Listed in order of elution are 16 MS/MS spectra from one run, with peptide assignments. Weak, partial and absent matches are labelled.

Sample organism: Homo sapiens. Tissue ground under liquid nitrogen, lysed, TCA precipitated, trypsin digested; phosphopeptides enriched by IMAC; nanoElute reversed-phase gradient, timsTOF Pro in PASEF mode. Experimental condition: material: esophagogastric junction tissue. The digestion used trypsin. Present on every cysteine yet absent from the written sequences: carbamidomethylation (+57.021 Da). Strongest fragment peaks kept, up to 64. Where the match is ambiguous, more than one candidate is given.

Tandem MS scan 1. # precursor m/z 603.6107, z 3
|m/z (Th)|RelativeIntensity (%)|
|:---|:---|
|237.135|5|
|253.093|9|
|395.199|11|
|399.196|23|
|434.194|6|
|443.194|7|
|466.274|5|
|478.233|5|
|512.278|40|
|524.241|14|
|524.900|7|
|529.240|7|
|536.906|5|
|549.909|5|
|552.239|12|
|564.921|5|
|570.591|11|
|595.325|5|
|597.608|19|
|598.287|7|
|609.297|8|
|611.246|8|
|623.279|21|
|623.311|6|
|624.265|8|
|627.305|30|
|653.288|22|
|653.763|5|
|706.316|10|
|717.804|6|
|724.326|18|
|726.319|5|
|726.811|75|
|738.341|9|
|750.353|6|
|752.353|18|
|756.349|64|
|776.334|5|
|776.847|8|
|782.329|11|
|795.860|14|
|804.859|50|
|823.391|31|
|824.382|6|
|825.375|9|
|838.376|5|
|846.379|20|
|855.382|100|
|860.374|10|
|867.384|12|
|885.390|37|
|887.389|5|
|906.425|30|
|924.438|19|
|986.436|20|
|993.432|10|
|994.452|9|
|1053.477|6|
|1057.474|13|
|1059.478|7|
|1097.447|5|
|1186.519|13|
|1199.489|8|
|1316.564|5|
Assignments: 434.194 [b7-H2O^2]; 443.194 [b7^2]; 597.608 [parent-H2O^3]; 598.287 [b4]; 738.341 [b6-H2O]; 756.349 [b6]; 823.391 [y14^2]; 867.384 [b7-H2O]; 885.390 [b7]; 906.425 [y8-H2O]; 924.438 [y8]; 1053.477 [y9]
Shortlist: {"YRFMGTEAYAESIDR": "90%"}

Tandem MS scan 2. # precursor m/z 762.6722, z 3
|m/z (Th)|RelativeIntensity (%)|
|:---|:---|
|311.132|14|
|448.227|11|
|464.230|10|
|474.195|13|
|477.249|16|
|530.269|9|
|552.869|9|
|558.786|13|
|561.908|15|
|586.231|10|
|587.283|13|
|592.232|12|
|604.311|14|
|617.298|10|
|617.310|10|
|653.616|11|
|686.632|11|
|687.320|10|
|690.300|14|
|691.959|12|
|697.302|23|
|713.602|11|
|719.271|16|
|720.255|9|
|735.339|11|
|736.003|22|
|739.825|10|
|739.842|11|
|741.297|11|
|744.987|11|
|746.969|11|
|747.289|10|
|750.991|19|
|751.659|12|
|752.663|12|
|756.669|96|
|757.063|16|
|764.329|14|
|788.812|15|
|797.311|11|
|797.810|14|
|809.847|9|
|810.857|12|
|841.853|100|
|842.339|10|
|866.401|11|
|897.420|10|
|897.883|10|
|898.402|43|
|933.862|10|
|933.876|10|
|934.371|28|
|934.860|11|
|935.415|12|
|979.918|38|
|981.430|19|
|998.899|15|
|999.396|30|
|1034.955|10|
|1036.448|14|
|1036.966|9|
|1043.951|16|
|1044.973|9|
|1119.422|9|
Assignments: 311.132 [b3-NH3]; 474.195 [b4-NH3]; 530.269 [y8^2]; 558.786 [y9^2]; 587.283 [b5-NH3]; 604.311 [b5]; 653.616 [y16^3]; 687.320 [y5]; 739.825 [y12^2]; 756.669 [parent-H2O^3]; 841.853 [y14^2]; 866.401 [y15-CH4SO^2]; 897.883 [b16-NH3^2]; 898.402 [y15^2]; 979.918 [y16^2]; 1034.955 [y17-H2O^2]; 1043.951 [y17^2]
Shortlist: {"QAQYLGM[Oxidation]SCDGPFKPDHYR": "90%"}

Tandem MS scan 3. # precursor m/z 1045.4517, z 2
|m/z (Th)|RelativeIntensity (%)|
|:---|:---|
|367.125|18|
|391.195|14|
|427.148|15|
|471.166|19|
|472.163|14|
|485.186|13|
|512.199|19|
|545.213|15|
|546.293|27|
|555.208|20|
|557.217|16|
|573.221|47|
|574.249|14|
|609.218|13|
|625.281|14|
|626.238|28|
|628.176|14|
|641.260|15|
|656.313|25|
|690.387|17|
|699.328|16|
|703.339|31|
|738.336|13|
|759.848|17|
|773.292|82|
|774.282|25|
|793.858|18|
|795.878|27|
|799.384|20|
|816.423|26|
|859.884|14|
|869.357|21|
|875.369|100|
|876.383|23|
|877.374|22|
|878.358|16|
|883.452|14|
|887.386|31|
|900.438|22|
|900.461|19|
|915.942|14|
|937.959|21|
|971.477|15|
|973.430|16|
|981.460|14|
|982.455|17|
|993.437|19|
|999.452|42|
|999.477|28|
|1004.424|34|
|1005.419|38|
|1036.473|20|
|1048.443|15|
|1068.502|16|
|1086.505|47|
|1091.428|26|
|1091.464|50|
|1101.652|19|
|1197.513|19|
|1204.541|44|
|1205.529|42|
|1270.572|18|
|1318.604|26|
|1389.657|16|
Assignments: 391.195 [y3]; 555.208 [b5-H2O]; 573.221 [b5]; 626.238 [b6-H2O]; 773.292 [b7]; 869.357 [b8-NH3]; 875.369 [y7]; 971.477 [a9]; 981.460 [b9-H2O]; 982.455 [b9-NH3]; 999.452 [b9]; 1004.424 [y8]; 1005.419 [y8 M+1]; 1036.473 [parent-H2O^2]; 1068.502 [b10-H2O]; 1086.505 [b10]; 1091.464 [y9]; 1197.513 [b11-H2O]; 1204.541 [y10]
Shortlist: {"EDQEAAELLSEPEEESER": "90%"}

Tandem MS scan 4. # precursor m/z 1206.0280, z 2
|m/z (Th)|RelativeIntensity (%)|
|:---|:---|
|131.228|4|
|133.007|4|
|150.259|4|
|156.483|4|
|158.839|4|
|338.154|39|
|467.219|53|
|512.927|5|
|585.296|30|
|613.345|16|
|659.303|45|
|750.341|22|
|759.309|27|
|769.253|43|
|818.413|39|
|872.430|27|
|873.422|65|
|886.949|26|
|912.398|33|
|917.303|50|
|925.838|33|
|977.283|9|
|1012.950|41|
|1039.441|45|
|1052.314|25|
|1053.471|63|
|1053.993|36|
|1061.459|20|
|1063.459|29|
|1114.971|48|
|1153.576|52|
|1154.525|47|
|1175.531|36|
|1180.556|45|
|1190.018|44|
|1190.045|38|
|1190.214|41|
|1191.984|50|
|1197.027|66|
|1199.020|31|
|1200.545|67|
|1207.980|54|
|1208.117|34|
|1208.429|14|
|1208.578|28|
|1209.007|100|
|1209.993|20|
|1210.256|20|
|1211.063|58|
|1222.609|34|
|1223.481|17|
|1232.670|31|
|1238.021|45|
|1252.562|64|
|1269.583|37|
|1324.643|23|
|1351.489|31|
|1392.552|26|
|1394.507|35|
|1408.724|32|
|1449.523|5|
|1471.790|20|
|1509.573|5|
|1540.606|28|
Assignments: 467.219 [y3]; 613.345 [b6]; 872.430 [b9]; 1012.950 [y17^2]; 1039.441 [y18-H2O^2]; 1061.459 [y8]; 1197.027 [parent-H2O^2]; 1392.552 [y11]
Shortlist: {"VSEALLDGSFGNCSSQYEEYR": "90%"}

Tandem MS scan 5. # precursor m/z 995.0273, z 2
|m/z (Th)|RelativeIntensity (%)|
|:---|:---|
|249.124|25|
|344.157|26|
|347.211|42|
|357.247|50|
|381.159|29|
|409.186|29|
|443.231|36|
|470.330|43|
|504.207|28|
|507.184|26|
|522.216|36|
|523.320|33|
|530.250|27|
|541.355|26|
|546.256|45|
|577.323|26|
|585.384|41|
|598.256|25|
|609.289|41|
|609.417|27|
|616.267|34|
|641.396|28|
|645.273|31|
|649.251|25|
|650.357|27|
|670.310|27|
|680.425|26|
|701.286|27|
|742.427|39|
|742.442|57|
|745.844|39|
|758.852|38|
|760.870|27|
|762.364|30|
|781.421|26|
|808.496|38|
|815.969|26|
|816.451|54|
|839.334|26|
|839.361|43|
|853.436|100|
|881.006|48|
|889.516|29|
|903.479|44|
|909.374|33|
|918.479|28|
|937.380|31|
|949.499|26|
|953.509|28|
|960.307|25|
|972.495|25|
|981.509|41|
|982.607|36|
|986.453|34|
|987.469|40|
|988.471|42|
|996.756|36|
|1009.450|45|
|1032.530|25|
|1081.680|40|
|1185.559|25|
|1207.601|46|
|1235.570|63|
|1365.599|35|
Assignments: 357.247 [y3]; 470.330 [y4]; 609.289 [b11-H2O^2]; 641.396 [y6]; 701.286 [b6]; 909.374 [b8]; 1235.570 [b11]
Shortlist: {"TEEFHGHAVNLLGNLPLK": "90%"}

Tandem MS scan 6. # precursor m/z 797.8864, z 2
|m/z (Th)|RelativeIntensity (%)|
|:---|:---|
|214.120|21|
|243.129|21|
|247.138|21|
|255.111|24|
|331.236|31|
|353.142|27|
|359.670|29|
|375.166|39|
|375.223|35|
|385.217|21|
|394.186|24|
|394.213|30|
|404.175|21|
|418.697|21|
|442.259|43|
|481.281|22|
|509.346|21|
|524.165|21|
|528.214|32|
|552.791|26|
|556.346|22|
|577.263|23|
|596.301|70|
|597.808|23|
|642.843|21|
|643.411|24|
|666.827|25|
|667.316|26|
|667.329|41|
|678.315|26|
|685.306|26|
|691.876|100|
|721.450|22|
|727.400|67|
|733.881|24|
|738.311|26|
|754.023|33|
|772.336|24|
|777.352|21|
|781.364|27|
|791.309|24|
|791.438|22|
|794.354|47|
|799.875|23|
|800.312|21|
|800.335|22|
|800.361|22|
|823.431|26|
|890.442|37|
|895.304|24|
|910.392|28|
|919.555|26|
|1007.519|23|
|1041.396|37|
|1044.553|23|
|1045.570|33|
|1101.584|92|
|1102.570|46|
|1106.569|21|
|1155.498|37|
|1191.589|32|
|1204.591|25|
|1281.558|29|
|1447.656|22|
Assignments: 375.223 [y3]; 442.259 [b4]; 577.263 [y9^2]; 794.354 [y6]; 1281.558 [y10]
Shortlist: {"LISQLMDCCVDIK": "90%"}

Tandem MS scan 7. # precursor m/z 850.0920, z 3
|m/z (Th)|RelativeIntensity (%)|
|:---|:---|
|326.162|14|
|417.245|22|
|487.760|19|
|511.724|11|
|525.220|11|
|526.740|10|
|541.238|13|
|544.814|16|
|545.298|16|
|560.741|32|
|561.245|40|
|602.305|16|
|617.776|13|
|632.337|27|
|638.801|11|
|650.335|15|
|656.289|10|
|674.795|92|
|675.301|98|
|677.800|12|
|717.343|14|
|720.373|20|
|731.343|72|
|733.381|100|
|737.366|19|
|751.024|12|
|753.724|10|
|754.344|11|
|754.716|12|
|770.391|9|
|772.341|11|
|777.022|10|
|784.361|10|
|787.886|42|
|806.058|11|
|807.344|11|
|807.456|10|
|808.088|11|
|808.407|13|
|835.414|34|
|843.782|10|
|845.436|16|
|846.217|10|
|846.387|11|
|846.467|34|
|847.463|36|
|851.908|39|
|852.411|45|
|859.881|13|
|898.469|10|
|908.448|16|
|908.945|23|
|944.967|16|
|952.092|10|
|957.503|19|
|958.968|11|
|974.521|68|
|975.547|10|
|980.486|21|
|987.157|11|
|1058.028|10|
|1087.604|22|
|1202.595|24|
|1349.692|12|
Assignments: 417.245 [y4]; 487.760 [y9^2]; 525.220 [b9^2]; 545.298 [y5]; 560.741 [b10^2]; 561.245 [b10^2 M+1]; 632.337 [y6]; 674.795 [b12^2]; 675.301 [b12^2 M+1]; 731.343 [b13^2]; 733.381 [y7]; 787.886 [b14^2]; 846.467 [y8]; 847.463 [y8 M+1]; 851.908 [b15^2]; 852.411 [b15^2 M+1]; 908.448 [b16^2]; 908.945 [b16^2 M+1]; 957.503 [y9-NH3]; 958.968 [b17^2]; 974.521 [y9]; 1058.028 [b19-NH3^2]; 1087.604 [y10]
Shortlist: {"LDGHCHSELAIDIIQITSQAQAK": "90%"}

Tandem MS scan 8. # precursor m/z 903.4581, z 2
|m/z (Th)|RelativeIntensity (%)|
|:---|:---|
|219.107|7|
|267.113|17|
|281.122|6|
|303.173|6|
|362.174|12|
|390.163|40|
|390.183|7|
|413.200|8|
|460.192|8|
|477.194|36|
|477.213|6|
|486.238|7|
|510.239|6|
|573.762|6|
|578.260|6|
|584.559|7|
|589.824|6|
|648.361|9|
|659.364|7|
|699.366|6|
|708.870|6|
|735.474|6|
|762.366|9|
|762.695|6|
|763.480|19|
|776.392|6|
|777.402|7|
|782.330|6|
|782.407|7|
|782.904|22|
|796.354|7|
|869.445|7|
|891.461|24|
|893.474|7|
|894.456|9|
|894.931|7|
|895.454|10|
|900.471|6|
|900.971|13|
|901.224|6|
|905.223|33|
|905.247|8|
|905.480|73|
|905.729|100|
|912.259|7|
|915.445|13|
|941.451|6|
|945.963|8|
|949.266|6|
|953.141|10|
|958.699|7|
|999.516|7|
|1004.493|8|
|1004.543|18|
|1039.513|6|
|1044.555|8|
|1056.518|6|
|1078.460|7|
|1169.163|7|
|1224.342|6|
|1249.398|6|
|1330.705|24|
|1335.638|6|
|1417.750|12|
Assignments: 362.174 [a3]; 390.163 [b3]; 413.200 [b4-CH4SO]; 477.194 [b4]; 708.870 [y13^2]; 891.461 [y8]; 894.456 [parent-H2O^2]; 894.931 [parent-NH3^2]; 915.445 [b8]; 1004.543 [y9]
Shortlist: {"M[Oxidation]ELSPDLISACLALEK": "90%"}

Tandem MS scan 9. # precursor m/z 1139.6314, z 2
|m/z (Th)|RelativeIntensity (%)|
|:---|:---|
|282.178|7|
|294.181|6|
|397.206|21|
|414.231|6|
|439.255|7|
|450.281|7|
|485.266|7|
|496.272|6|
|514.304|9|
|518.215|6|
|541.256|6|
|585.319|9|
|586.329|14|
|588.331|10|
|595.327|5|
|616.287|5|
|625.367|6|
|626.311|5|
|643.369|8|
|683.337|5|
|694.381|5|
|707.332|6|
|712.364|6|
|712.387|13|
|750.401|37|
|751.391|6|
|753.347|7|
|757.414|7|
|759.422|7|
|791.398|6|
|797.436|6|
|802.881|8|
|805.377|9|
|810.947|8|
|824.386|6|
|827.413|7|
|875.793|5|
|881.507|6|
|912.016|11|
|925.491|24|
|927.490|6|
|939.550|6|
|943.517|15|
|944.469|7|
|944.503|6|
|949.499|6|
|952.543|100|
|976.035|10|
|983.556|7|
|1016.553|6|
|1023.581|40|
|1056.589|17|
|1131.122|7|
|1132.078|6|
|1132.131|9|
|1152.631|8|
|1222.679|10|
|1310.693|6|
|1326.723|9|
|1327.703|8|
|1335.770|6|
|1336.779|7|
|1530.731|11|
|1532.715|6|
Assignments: 294.181 [int PPV]; 439.255 [b4-H2O]; 588.331 [y5]; 625.367 [b6-H2O]; 643.369 [b6]; 757.414 [b7]; 827.413 [b8-NH3]; 925.491 [b9-H2O]; 943.517 [b9]; 952.543 [y9]; 976.035 [y19^2]; 1023.581 [y10]; 1056.589 [b10]; 1131.122 [parent-NH3^2]; 1222.679 [y12]; 1326.723 [b13]; 1335.770 [y13]; 1336.779 [y13 M+1]
Shortlist: {"LLTESVNSVIAQAPPVAQEALK": "90%"}

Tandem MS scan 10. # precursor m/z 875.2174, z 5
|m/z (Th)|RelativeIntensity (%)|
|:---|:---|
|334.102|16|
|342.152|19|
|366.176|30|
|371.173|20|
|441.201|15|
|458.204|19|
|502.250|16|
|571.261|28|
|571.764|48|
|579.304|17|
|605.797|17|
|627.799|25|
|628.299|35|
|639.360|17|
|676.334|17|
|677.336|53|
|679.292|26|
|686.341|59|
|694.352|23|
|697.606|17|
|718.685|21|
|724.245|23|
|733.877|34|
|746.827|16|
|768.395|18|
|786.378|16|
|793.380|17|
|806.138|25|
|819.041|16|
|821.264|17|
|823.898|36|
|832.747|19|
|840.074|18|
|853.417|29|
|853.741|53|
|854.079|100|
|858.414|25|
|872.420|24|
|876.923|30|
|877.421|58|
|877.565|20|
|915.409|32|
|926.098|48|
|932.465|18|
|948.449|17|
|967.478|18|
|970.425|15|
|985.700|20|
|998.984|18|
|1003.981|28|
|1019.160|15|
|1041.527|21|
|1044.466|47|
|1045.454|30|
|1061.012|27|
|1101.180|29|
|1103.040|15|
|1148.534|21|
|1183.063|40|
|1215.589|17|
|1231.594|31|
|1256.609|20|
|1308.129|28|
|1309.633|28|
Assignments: 366.176 [b3]; 371.173 [int CLP]; 571.261 [b10^2]; 627.799 [b11^2]; 628.299 [b11^2 M+1]; 677.336 [b12^2]; 679.292 [int PPPEEE]; 686.341 [y12^2]; 733.877 [b13^2]; 786.378 [b7]; 853.417 [y22^3]; 858.414 [y15^2]; 872.420 [y23^3]; 915.409 [b8]; 932.465 [y8]; 1003.981 [y17^2]; 1044.466 [b9]; 1256.609 [y11-H2O]; 1308.129 [y23^2]
Shortlist: {"DHLPPPEEEPLVLMCGPPPM[Oxidation]IQYACLPNLDHVGHPTER": "80%", "DHLPPPEEEPLVLM[Oxidation]CGPPPMIQYACLPNLDHVGHPTER": "10%"}
The fragments leave the site open.

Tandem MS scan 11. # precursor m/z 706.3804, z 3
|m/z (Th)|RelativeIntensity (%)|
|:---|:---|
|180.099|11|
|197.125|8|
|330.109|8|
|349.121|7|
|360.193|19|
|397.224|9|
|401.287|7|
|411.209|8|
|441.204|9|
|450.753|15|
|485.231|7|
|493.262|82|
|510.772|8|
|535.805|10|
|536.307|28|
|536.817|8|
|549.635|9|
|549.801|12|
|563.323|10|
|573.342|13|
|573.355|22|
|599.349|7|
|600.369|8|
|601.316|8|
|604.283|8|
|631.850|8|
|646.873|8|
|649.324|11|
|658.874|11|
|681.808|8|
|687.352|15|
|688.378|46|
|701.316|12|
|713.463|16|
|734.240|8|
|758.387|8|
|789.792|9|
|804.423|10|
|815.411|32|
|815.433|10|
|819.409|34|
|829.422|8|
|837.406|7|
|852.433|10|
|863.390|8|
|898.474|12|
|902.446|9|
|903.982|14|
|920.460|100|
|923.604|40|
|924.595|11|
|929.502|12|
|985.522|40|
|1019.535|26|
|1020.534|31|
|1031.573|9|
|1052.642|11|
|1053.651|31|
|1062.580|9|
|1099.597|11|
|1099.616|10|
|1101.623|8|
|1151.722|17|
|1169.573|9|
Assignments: 493.262 [b10^2]; 549.801 [b11^2]; 563.323 [b6]; 573.355 [y4]; 599.349 [b12^2]; 688.378 [y5]; 815.411 [b8]; 819.409 [y6]; 902.446 [y7-H2O]; 920.460 [y7]; 985.522 [b10]; 1019.535 [y8]; 1020.534 [y8 M+1]
Shortlist: {"GAALHLHDIGIVTMDWLVR": "90%"}

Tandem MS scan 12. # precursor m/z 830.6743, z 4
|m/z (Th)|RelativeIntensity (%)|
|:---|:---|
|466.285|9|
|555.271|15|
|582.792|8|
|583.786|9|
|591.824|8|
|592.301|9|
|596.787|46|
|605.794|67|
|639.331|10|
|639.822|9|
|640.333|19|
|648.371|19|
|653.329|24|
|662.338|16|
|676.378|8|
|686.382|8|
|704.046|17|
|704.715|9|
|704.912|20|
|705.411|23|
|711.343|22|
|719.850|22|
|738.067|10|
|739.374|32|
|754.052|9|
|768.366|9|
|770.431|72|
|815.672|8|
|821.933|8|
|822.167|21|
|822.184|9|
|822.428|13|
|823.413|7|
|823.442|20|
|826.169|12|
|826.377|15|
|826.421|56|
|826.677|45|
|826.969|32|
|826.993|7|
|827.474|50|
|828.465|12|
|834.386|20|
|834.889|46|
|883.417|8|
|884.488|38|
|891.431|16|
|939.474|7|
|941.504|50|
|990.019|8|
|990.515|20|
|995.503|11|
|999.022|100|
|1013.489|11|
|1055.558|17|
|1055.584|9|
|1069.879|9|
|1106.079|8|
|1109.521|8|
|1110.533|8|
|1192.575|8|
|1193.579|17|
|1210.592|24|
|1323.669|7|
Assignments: 583.786 [b9-H2O^2]; 596.787 [y10-H2O^2]; 605.794 [y10^2]; 640.333 [b10-H2O^2]; 653.329 [y11-H2O^2]; 662.338 [y11^2]; 704.046 [b18^3]; 768.366 [y6]; 822.428 [b21^3]; 826.169 [parent-H2O^4]; 826.421 [parent-NH3^4]; 826.677 [parent-NH3^4 M+1]; 884.488 [b23^3]; 990.019 [b17-H2O^2]; 990.515 [b17-NH3^2]; 999.022 [b17^2]; 1055.558 [b18^2]; 1192.575 [y10-H2O]; 1193.579 [y10-NH3]; 1210.592 [y10]; 1323.669 [y11]
Shortlist: {"IIM[Oxidation]RM[Oxidation]EKYSLLLESVASILQNSVSFMER": "60%"}

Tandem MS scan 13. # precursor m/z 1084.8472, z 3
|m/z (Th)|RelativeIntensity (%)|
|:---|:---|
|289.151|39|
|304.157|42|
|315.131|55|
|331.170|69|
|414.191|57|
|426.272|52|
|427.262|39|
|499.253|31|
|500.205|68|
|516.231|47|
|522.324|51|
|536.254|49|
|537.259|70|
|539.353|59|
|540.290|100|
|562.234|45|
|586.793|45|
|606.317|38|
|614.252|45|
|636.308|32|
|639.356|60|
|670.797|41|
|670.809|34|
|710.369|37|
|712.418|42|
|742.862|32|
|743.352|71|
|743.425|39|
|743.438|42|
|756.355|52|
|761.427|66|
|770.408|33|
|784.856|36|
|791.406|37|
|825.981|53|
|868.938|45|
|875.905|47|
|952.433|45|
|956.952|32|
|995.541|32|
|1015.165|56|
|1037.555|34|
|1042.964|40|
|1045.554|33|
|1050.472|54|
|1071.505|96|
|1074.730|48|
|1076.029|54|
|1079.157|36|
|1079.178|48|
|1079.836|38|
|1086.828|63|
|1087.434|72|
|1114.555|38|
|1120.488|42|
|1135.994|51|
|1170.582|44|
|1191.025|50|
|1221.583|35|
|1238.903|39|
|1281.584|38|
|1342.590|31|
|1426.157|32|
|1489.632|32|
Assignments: 304.157 [y2]; 315.131 [int EAN]; 536.254 [y9^2]; 540.290 [y4]; 562.234 [b5]; 614.252 [b11^2]; 639.356 [y5]; 670.797 [b12^2]; 742.862 [y13^2]; 784.856 [b14^2]; 875.905 [b16-H2O^2]; 956.952 [y17^2]; 1071.505 [y9]; 1079.178 [parent-NH3^3]; 1170.582 [y10]; 1191.025 [b22-NH3^2]
Shortlist: {"DLAMMIHDQGDLIDSIEANVESSEVHVER": "90%"}

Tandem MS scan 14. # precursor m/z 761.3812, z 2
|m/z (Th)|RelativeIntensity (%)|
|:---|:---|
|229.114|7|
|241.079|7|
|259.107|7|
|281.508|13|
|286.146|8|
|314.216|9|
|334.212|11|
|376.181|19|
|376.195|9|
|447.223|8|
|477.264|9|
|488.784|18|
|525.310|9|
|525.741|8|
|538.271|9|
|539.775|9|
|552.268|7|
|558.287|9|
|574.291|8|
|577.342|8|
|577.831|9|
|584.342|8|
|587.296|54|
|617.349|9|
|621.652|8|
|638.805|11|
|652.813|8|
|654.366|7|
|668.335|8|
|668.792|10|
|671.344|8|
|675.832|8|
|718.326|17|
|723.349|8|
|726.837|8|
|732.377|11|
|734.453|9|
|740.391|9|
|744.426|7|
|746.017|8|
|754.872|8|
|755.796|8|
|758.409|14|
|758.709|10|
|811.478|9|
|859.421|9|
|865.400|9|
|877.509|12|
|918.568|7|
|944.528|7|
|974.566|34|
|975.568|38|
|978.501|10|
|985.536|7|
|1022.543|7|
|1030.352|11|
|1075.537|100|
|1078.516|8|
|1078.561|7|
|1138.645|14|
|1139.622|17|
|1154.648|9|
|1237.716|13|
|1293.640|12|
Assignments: 229.114 [b2]; 286.146 [y2-H2O]; 376.181 [b3]; 447.223 [b4]; 538.271 [y8^2]; 587.296 [y4]; 638.805 [y10-NH3^2]; 718.326 [y5]; 865.400 [y6]; 978.501 [y7]; 1075.537 [y8]; 1293.640 [y10]
Shortlist: {"VEFAPLFMPWER": "99%"}

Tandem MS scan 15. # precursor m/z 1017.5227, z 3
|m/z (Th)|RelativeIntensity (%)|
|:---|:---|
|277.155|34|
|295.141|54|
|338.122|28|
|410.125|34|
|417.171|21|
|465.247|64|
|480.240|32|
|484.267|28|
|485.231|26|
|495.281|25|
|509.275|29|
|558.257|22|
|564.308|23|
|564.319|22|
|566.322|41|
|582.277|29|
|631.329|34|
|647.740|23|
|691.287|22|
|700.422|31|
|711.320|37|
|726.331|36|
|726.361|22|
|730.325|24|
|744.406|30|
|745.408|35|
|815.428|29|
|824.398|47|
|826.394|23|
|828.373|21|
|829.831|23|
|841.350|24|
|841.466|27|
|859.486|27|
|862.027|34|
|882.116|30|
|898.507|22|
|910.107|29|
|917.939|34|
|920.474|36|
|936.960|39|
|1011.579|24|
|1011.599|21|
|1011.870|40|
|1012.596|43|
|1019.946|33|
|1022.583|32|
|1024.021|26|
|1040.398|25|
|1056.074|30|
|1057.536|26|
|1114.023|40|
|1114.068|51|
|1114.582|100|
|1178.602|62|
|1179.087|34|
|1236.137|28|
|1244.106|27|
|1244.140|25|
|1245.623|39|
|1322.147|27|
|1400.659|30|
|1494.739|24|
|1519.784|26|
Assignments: 295.141 [b2]; 465.247 [b4]; 564.319 [b5]; 815.428 [y15^2]; 824.398 [b7]; 898.507 [y8]; 1011.599 [y9]; 1114.068 [y20^2]; 1178.602 [y21^2]; 1244.140 [y22^2]; 1322.147 [y24^2]
Shortlist: {"FFIGVMEPQLMQTSEMGILTSTALLHR": "90%"}

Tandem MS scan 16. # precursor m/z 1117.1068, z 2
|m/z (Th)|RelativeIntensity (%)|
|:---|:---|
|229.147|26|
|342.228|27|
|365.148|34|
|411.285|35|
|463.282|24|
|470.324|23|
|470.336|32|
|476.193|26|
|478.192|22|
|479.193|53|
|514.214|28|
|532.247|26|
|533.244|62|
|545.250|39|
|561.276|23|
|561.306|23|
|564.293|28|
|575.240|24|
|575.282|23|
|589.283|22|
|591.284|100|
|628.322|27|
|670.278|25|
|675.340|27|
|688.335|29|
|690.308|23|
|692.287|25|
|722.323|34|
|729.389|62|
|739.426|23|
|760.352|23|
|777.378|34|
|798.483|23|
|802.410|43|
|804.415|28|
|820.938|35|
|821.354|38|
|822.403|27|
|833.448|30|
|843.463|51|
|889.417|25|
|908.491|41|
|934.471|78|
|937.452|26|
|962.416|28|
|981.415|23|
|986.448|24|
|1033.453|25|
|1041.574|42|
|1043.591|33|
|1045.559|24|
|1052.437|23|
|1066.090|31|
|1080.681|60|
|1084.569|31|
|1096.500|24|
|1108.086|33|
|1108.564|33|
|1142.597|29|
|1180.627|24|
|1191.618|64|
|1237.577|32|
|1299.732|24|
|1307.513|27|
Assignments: 561.306 [y5]; 729.389 [y7]; 934.471 [b8]; 1108.086 [parent-H2O^2]; 1191.618 [b11]; 1299.732 [y13]
Shortlist: {"VLGLCMFLTGVSLLPAVSAER": "35%", "LLVGSEDYGRDLTGVQNLRK": "25%"}
The evidence is split between these peptides.